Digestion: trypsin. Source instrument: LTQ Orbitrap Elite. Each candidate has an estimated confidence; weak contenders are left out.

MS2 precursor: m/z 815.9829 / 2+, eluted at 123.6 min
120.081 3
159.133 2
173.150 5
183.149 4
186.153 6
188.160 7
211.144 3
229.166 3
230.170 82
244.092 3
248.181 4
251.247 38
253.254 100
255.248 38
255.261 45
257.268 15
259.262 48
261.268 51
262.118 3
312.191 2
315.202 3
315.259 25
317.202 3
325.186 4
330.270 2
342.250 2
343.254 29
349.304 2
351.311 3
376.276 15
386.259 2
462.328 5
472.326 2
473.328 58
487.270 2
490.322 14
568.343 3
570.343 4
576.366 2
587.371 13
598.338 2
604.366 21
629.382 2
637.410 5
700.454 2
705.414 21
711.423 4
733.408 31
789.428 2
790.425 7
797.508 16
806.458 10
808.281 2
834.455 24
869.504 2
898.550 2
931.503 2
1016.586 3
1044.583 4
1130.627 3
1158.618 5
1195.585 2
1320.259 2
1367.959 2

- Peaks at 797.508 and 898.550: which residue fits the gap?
  Subtraction gives 101.042, which matches the residue mass of threonine (T) (101.048).

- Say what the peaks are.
  * 376.276 = y1
* 473.328 = y2
* 587.371 = y3
* 700.454 = y4
* 797.508 = y5
* 898.550 = y6
* 343.254 = b1
* 490.322 = b2
* 604.366 = b3
* 733.408 = b4
* 834.455 = b5
* 931.503 = b6
* 1044.583 = b7
* 570.343 = y3-NH3
* 315.259 = a1
* 462.328 = a2
* 576.366 = a3
* 705.414 = a4
* 806.458 = a5
* 312.191 = internal TPI
* 325.186 = internal PIN
* 120.081 = immonium F
* 230.170 = cleaved tag

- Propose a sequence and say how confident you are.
  [TMT6plex]-LFNETPINPK[TMT6plex]
Probability: 99%

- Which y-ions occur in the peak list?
  y1, y2, y3, y4, y5 and y6.

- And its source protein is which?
  Coatomer subunit gamma (MGAL_10B001934, A0A8B6BSR2), residues 33 to 42.

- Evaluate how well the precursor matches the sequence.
  We calculate m/z 815.9821, so the error is +1.0 ppm.